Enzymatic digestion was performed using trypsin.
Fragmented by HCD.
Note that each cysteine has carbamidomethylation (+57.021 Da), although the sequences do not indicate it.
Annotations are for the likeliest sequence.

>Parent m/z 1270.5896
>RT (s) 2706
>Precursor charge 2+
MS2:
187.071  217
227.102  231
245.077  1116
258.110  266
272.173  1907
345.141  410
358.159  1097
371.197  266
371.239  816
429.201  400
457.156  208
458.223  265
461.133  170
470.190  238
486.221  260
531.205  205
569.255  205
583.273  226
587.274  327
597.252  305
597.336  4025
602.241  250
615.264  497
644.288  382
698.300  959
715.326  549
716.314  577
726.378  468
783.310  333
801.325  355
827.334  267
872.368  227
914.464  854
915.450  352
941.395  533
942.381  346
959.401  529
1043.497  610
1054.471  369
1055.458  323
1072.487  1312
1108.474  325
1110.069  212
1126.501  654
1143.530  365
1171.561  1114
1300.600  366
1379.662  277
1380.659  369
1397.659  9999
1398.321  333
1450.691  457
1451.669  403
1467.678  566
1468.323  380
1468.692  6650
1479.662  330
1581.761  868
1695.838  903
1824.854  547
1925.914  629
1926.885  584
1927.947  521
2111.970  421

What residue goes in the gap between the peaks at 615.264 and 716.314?
The spacing of 101.050 matches threonine (T), whose residue mass is 101.048.

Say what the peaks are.
187.071 is int. GE | 227.102 is int. PE | 245.077 is b2 | 258.110 is int. AGE | 272.173 is y2 | 345.141 is int. TEN | 358.159 is b3 | 371.239 is y3 | 429.201 is b4 | 458.223 is a5 | 486.221 is b5 | 597.252 is b6-H2O | 597.336 is y5 | 615.264 is b6 | 698.300 is b7-H2O | 716.314 is b7 | 726.378 is y6 | 827.334 is b8-H2O | 914.464 is y8 | 941.395 is b9-H2O | 942.381 is b9-NH3 | 959.401 is b9 | 1043.497 is y9 | 1054.471 is b10-H2O | 1055.458 is b10-NH3 | 1072.487 is b10 | 1126.501 is b11-NH3 | 1143.530 is b11 | 1171.561 is y11 | 1300.600 is y12 | 1379.662 is y13-H2O | 1380.659 is y13-H2O 13C | 1397.659 is y13 | 1450.691 is y14-H2O | 1451.669 is y14-NH3 | 1468.692 is y14 | 1479.662 is b15-H2O | 1581.761 is y15 | 1695.838 is y16 | 1824.854 is y17 | 1925.914 is y18 | 2111.970 is y20

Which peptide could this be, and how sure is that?
DELAGETENIAPEGAESTEPEVPR
Estimated confidence: 0.99

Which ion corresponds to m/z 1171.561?
The peak at m/z 1171.561 belongs to y11, i.e. the last 11 residues (GAESTEPEVPR), charge 1+.

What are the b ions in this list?
b2, b3, b4, b5, b6, b7, b9, b10 and b11.

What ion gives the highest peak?
The peak at m/z 1397.659 comes from y13, that is, the last 13 residues (PEGAESTEPEVPR), charge 1+.